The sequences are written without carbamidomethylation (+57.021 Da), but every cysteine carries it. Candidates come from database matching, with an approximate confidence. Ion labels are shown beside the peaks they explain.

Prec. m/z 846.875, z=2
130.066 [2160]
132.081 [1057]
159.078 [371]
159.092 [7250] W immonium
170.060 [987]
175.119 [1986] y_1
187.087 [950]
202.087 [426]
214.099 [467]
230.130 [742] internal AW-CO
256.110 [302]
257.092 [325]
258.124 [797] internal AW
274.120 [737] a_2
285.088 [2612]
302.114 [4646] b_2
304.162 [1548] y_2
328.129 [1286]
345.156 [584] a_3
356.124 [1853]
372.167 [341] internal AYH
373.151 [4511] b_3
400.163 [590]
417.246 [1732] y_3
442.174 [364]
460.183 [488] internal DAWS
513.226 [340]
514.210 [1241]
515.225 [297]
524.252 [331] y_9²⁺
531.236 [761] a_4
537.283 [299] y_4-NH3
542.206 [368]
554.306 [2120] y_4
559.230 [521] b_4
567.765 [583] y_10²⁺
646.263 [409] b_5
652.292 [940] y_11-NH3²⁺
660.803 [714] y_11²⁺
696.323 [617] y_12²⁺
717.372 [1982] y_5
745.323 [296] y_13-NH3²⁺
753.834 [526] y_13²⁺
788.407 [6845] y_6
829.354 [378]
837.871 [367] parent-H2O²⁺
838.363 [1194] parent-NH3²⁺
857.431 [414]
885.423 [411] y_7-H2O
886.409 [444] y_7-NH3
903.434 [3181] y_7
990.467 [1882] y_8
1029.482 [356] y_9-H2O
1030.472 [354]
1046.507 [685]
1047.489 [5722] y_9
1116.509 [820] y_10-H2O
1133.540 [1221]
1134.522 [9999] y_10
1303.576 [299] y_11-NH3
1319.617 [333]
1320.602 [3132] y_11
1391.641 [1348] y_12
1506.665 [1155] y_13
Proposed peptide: WDAWSGSN[+0.9840]AYHIER
Confidence: near certain
Modifications: deamidation on N8
Bond coverage: 13 of 13
Protein match: Beta-crystallin A3 (CRYBA1, P05813)
Residues: 96-109
Species: Homo sapiens
Observed mass: 1691.735 Da

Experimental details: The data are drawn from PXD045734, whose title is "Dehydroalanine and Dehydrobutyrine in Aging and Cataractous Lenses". In terms of species, the sample is from Homo sapiens. Conditions of this sample: material: lens fiber cells; extract: urea-insoluble fraction. The enzyme used for digestion was trypsin. Fragmentation by HCD; spectra measured on Q Exactive.